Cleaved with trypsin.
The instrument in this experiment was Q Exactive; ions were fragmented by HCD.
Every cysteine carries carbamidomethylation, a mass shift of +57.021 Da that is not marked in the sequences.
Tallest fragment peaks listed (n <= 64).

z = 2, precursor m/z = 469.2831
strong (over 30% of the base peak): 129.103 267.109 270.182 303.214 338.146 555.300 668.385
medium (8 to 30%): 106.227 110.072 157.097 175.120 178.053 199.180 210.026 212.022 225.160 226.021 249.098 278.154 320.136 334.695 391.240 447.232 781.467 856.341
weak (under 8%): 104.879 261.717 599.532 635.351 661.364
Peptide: GVLIHDKR - confident
Mods: none; Chemical formula: C41H72N14O11; Error: +1.2 ppm; Matched intensity: 53%
Assignments:
- 110.072: imm. H
- 129.103: a2
- 157.097: b2
- 175.120: y1
- 270.182: b3
- 278.154: y4 2+
- 303.214: y2
- 334.695: y5 2+
- 391.240: y6 2+
- 555.300: y4
- 635.351: b6
- 668.385: y5
- 781.467: y6